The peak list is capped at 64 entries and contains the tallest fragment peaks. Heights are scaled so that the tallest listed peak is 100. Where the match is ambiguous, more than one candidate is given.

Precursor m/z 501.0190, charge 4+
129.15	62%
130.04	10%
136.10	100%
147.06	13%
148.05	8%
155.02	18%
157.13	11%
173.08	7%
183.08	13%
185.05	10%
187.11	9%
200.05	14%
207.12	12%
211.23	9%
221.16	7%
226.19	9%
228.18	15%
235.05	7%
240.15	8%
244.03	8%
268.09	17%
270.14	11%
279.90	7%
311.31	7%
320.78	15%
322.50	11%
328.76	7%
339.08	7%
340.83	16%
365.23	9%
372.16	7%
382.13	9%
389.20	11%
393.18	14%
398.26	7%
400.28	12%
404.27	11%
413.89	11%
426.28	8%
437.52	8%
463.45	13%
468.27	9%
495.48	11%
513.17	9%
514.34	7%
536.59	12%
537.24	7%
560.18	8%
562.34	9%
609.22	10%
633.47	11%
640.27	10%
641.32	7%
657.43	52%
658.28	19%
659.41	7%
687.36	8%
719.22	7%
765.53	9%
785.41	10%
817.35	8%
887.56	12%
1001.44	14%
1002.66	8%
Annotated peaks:
| m/z | ion |
|---|---|
| 136.10 | imm(Y) |
| 129.15 | y1-H2O |
| 657.43 | y5 |
| 658.28 | y5 13C |
| 155.02 | b2-H2O |
| 268.09 | b3-H2O |
| 1001.44 | y8 |
| 147.06 | y1 |
| 400.28 | y3 or b4 |
| 640.27 | y5-NH3 |
| 609.22 | b12++ or y10-H2O++ |
| 785.41 | y6 |
| 513.17 | b5 |
| 226.19 | y2-H2O |
| 382.13 | b4-H2O or y3-H2O |
| 244.03 | y2 |
| 560.18 | y4 |
| 173.08 | b2 |
| 372.16 | a4 |
| 537.24 | y9++ |
Proposed peptide: ATLNLPGVYASEKPC[Carbamidomethyl]RPK [0.99]
Cleavages seen: 9 of 17
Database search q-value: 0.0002
Neutral mass: 2000.047 Da
Residues the ladder does not order: A1-T2, L3-L5, P6-Y9, S11-E12, C15-R16

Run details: Biological source: Rattus norvegicus. The proteins were cleaved with trypsin. MS instrument: Orbitrap Fusion. The fragment scans are low resolution (about ±0.5 m/z).